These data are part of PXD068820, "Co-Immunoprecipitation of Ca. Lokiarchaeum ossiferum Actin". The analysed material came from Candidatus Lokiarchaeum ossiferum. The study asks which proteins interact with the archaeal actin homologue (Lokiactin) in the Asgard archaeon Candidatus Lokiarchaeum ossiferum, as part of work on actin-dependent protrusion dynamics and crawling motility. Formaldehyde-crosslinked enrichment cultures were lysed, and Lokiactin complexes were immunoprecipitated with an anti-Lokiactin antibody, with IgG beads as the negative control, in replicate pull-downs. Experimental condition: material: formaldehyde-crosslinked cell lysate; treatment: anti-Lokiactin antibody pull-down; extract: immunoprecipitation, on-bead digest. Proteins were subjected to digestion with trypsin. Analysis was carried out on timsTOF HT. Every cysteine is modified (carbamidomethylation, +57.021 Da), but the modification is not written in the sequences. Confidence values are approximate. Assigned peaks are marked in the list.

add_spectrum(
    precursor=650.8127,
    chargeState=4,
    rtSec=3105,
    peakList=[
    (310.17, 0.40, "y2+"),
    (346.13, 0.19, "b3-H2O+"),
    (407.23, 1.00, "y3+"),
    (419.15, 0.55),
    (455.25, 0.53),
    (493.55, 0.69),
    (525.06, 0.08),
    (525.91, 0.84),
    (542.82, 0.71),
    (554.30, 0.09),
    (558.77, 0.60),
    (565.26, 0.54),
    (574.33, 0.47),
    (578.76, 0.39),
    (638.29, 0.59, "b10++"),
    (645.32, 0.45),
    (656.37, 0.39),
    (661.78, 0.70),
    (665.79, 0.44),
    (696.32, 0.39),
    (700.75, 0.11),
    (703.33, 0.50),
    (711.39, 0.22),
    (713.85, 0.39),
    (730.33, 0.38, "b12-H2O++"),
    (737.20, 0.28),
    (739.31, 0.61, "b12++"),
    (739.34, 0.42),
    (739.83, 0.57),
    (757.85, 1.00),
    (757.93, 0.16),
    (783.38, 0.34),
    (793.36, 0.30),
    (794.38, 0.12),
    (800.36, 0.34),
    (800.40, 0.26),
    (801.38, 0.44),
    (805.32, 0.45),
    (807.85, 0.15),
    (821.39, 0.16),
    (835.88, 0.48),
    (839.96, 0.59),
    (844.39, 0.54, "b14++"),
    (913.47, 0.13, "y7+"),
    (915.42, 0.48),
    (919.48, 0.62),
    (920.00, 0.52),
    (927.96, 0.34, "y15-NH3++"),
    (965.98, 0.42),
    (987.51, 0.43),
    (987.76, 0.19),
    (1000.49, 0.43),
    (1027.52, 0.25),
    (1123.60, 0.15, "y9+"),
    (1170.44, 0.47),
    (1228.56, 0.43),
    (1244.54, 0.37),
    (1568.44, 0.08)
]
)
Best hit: FSEIDHFVYHDSPLIEYTPYK [90%]
Modifications: none
Formula: C124H170N26O36
Theoretical neutral mass: 2599.2271 Da
Matched intensity: 18%
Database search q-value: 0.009
Protein: Butyrate:acetyl-CoA coenzyme A-transferase (NEF87_002311, A0ABY6HRH6)
Residues whose order the peaks leave open: F1-H10, D11-S12, P13-L14, I15-T18, Y20-K21